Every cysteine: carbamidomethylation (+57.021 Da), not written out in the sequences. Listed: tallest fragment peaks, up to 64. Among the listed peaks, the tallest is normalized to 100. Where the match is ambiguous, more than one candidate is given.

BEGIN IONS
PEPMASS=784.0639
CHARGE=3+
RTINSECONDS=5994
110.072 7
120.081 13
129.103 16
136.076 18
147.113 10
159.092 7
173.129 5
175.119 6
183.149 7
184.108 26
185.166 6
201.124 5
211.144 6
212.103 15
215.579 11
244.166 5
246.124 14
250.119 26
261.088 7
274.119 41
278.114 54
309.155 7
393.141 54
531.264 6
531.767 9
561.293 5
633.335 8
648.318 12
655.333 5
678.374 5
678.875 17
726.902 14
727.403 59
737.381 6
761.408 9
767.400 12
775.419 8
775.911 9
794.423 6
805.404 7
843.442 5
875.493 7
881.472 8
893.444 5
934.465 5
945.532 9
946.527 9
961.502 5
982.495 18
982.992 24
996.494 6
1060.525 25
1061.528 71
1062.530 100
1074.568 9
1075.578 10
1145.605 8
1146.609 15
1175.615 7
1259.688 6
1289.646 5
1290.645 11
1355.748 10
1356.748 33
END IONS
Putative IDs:
  SWLPMGADYIIMNYSVKHPK - 60%
  none of these - 40%
Measured neutral mass: 2349.170 Da
Explained peaks:
  110.072 immonium H
  129.103 y1-H2O
  136.076 immonium Y
  147.113 y1
  159.092 immonium W
  244.166 y2
  246.124 a2
  274.119 b2
  655.333 y17^3
  982.495 y17^2
  982.992 y17^2 M+1
Likely interfering peptide: NPPLAEALLSGDLEK (2+), giving b2 212.103, b3 309.155, y6 648.318, y7 761.408, y9 945.532, y10 1074.568, y11 1145.605, y13 1355.748

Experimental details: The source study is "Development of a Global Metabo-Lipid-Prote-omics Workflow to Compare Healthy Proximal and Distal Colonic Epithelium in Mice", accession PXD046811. The biological material was derived from Mus musculus. Sample conditions: genotype: wild type; health: healthy. The digesting enzyme was trypsin. Precursors were fragmented using HCD; instrument: Q Exactive HF-X.